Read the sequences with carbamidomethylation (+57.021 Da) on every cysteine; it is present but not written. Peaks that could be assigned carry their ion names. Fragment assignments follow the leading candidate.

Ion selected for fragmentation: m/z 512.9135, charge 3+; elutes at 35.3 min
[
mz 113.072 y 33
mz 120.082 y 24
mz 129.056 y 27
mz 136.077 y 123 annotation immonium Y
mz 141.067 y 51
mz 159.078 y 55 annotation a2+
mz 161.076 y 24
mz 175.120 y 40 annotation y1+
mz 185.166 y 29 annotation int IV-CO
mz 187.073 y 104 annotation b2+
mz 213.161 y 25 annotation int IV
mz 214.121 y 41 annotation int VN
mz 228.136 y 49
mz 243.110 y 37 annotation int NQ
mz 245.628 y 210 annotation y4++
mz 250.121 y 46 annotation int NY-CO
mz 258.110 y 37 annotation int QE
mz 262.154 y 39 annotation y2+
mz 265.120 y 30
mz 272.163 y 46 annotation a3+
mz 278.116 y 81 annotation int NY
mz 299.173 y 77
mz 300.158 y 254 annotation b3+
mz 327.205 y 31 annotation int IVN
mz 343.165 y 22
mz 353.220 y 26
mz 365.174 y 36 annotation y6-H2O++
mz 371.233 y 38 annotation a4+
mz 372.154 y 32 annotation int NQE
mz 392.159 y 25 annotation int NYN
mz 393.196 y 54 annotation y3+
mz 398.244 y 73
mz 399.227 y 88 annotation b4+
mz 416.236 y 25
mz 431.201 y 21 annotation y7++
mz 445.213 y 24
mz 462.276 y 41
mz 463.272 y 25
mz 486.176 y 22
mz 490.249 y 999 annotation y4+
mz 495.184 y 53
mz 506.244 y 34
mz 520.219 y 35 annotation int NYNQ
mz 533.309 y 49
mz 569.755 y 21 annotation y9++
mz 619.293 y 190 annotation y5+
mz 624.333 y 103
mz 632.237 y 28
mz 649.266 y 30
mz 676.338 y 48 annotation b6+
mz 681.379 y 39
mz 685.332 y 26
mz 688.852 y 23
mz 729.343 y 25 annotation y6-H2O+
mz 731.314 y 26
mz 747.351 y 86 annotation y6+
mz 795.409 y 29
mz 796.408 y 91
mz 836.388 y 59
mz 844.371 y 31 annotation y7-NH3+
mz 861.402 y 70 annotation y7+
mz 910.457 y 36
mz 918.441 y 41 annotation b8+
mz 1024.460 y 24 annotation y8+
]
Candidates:
1) ADIVNYNQEPMSR (99%)
Molecular formula: C64H101N19O23S
Mass error: +9.6 ppm
Intensity explained: 72%
Protein match: Ras-related protein Rab-28 (RAB28, P51157)
Organism: Homo sapiens
Stretches of unproven order: A1-D2

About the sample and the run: Material from Homo sapiens was analysed. For digestion, trypsin was used. Fragment ions were generated by HCD.